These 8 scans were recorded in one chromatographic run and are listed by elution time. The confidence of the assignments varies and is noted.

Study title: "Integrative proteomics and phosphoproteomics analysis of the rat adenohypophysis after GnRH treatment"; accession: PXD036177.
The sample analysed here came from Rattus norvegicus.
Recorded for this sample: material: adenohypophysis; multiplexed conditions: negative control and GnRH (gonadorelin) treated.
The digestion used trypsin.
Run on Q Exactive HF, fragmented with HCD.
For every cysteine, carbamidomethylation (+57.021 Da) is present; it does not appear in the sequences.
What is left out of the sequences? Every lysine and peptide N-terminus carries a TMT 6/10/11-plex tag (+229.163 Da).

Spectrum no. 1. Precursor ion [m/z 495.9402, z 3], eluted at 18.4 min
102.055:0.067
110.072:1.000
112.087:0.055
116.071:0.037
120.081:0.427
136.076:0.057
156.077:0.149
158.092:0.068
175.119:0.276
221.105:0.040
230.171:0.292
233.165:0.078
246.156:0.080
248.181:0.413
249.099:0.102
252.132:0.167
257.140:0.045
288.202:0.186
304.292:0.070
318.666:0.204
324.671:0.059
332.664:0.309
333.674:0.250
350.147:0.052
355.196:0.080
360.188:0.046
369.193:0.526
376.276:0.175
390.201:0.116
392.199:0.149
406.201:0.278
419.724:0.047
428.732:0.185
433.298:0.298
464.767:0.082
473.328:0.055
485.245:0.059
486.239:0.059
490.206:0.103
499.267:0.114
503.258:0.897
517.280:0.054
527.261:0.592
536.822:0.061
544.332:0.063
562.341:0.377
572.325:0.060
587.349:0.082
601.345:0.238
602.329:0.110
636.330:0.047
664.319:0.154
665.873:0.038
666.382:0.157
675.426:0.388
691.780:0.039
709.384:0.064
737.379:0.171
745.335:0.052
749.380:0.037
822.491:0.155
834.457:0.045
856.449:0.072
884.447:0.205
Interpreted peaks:
y1: 376.276
y2: 433.298
y3: 562.341
y4: 675.426
y5: 822.491
b1: 390.201
b2: 527.261
b3: 664.319
b3^2+: 332.664
b4^2+: 406.201
y3-H2O: 544.332
a2: 499.267
a3: 636.330
imm E: 102.055
imm H: 110.072
imm F: 120.081
intact tag: 230.171
Best match: CHHFLEGK - 0.99
Cleavages seen: 7 of 7
Organism: Rattus norvegicus
Order taken from the database: none

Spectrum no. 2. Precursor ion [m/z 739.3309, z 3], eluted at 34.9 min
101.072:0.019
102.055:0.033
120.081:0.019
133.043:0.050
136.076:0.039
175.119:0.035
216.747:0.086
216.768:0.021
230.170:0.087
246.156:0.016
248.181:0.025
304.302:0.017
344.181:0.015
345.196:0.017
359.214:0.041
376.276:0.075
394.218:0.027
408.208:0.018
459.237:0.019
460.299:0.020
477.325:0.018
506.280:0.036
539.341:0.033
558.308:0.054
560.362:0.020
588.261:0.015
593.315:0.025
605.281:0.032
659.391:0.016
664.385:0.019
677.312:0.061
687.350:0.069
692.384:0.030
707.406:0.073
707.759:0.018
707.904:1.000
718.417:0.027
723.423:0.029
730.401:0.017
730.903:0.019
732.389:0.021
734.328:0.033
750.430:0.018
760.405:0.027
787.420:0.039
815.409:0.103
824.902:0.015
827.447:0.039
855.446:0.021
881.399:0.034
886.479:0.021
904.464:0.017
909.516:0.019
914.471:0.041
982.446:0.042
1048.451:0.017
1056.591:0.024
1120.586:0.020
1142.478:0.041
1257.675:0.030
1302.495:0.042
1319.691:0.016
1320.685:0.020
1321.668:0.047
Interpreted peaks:
y1: 175.119
y2: 246.156
y5: 605.281
y6: 734.328
y7: 881.399
y8: 982.446
y9: 1142.478
y10: 1302.495
b1: 345.196
b2: 459.237
b3: 558.308
b4: 687.350
b5: 815.409
b6: 914.471
y5-NH3: 588.261
a6: 886.479
imm Q: 101.072
imm E: 102.055
imm F: 120.081
imm C(cam): 133.043
intact tag: 230.170
Best match: N(+0.98)NVEQVCCTFECQAAR - 0.90; else NN(+0.98)VEQVCCTFECQAAR - 0.05
Cleavages seen: 13 of 15
Organism: Rattus norvegicus
Order taken from the database: C12-A14

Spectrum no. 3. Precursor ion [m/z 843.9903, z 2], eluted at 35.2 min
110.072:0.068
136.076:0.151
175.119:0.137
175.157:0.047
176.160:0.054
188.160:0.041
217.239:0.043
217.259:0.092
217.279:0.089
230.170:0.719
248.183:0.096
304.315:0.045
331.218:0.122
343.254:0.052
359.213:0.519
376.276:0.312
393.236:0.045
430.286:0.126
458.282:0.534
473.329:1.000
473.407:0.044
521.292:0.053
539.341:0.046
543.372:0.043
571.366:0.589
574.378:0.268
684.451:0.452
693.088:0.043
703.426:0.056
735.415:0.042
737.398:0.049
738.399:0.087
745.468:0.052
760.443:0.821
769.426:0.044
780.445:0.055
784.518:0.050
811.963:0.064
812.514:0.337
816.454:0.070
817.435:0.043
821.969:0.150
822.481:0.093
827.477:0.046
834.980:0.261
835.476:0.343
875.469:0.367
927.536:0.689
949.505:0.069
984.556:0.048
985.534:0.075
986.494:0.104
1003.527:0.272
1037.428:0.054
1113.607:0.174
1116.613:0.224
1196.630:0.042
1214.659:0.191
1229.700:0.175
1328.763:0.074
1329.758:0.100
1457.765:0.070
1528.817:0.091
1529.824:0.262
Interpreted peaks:
y1: 376.276
y2: 473.329
y3: 574.378
y4: 703.426
y5: 760.443
y6: 875.469
y7: 1003.527
y8: 1116.613
y9: 1229.700
y10: 1328.763
b1: 359.213
b2: 458.282
b3: 571.366
b4: 684.451
b5: 812.514
b6: 927.536
b7: 984.556
b8: 1113.607
b9: 1214.659
y7-NH3: 986.494
b9-H2O: 1196.630
a1: 331.218
a2: 430.286
a3: 543.372
a5: 784.518
precursor-H2O^2+: 834.980
precursor-NH3^2+: 835.476
intact tag: 230.170
y10 isotope: 1329.758
Best match: EVLLQN(+0.98)GETPK - 0.99
Cleavages seen: 10 of 10
Organism: Rattus norvegicus
Order taken from the database: none

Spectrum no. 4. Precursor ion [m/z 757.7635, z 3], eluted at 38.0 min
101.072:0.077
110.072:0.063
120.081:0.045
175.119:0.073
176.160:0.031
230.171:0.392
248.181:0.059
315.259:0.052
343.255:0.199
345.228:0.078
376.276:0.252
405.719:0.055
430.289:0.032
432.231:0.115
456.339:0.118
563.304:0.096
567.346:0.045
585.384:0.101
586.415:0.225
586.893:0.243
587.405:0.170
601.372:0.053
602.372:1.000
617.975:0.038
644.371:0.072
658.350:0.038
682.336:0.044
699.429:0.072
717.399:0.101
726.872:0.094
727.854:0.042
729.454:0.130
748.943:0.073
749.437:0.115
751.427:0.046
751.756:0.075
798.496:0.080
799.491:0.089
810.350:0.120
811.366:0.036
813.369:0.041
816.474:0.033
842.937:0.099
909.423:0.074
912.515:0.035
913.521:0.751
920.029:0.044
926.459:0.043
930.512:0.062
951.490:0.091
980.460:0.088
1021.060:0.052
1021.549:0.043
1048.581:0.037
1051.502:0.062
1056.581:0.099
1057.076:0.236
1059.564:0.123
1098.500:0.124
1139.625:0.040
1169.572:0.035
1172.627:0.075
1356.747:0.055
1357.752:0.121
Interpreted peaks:
y1: 376.276
y3: 586.415
y6^2+: 586.893
y9^2+: 729.454
y12^2+: 920.029
b2: 432.231
b5: 813.369
b8: 1098.500
b11^2+: 842.937
precursor-H2O^3+: 751.427
precursor-NH3^3+: 751.756
imm Q: 101.072
intact tag: 230.171
Best match: SDSYMGLDQTKPLK isolated at M+1 - 0.70

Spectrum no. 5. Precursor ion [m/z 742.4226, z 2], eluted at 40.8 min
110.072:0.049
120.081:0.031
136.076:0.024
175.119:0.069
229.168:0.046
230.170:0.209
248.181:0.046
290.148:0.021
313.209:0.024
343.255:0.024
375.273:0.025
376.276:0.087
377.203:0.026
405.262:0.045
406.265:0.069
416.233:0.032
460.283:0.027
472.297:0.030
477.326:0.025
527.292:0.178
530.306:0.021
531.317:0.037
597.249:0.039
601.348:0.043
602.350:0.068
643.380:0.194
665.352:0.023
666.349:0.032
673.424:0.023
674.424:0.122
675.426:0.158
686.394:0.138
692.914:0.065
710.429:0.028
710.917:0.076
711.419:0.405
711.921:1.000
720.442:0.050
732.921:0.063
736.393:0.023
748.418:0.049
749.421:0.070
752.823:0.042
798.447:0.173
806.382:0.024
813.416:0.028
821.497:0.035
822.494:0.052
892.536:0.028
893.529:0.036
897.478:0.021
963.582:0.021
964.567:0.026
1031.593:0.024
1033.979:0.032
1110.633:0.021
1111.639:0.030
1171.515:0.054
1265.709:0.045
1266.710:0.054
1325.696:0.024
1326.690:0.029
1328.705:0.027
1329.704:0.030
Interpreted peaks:
y1: 175.119
y7: 798.447
b1: 343.255
b2: 472.297
b4: 686.394
intact tag: 230.170
Best match: LEVDPNIQ(+0.98)AVR - 0.35; else LEVDPN(+0.98)IQAVR - 0.10

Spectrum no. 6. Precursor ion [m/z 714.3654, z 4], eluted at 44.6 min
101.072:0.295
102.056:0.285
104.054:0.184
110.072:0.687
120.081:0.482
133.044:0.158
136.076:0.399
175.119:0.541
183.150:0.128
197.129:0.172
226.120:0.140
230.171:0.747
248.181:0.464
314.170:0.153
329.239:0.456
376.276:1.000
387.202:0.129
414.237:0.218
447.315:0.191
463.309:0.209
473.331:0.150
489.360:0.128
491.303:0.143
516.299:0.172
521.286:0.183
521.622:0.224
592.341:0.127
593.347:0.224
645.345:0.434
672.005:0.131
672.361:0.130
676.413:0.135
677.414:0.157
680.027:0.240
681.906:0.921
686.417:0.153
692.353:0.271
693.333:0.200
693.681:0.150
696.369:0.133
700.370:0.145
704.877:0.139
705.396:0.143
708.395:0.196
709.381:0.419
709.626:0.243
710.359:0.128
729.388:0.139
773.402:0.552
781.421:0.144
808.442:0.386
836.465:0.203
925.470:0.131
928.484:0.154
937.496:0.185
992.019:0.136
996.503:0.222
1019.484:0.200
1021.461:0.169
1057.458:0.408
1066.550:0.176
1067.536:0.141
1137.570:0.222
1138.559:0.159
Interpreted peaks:
y1: 175.119
y7: 808.442
y8: 937.496
y10: 1137.570
b4: 516.299
b5: 645.345
b6: 773.402
imm Q: 101.072
imm E: 102.056
imm H: 110.072
imm C(cam): 133.044
intact tag: 230.171
Best match: AAGSEQVELDTCLLAEEPTQGLHR isolated at M+1 - 0.90
Cleavages seen: 7 of 23
Order taken from the database: A1-S4, V7-L14, A15-E16, P18-H23

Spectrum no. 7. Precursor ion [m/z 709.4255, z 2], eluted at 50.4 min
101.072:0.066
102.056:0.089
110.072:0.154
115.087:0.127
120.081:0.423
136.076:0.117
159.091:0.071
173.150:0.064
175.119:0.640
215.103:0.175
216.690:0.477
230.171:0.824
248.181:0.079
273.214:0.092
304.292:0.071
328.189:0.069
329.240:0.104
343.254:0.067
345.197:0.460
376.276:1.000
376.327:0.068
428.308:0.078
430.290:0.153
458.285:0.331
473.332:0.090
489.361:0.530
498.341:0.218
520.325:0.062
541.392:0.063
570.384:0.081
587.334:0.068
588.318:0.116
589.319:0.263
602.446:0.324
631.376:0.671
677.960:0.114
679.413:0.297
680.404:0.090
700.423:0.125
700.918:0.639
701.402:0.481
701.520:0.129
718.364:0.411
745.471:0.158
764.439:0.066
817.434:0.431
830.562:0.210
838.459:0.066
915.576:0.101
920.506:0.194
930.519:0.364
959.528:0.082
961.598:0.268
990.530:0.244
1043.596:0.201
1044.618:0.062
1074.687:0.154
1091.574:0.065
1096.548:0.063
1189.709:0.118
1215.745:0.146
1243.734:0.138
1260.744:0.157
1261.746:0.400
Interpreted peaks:
y1: 175.119
y4: 498.341
b1: 329.240
b2: 428.308
b3: 541.392
b6: 920.506
b9: 1243.734
a9: 1215.745
precursor-H2O^2+: 700.423
precursor-NH3^2+: 700.918
intact tag: 230.171
Best match: VVLPMELPIR plus a sodium ion in place of a proton (+21.982 Da), site not determined - 0.40

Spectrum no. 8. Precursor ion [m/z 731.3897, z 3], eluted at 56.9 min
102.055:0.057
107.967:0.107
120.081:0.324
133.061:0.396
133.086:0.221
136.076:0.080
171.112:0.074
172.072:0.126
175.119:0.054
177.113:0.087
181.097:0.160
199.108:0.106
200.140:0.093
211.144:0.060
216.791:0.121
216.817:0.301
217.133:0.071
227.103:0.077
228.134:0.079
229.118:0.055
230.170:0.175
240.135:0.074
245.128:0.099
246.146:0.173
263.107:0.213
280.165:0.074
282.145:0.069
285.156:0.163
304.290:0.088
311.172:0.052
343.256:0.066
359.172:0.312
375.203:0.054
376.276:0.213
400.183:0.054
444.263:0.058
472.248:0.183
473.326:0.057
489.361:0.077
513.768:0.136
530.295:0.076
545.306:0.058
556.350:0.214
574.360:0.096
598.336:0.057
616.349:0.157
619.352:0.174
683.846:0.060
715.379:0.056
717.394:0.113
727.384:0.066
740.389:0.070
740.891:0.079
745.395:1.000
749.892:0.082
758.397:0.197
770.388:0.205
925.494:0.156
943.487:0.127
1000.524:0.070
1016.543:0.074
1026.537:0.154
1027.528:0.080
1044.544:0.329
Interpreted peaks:
y1: 133.061
y2: 246.146
y5: 530.295
b1: 343.256
b4: 616.349
b5: 745.395
b7: 943.487
b8: 1044.544
y2-H2O: 228.134
y2-NH3: 229.118
y4-NH3: 400.183
b4-H2O: 598.336
b5-H2O: 727.384
b8-H2O: 1026.537
a5: 717.394
a8: 1016.543
internal-IGN: 285.156
internal-PFN: 359.172
internal-FNL: 375.203
imm E: 102.055
imm F: 120.081
intact tag: 230.170
Best match: IEGSEPTTPFNLFIGNLN - 0.90
Cleavages seen: 8 of 17
Order taken from the database: E2-S4, P6-T7, P9-F13, I14-N16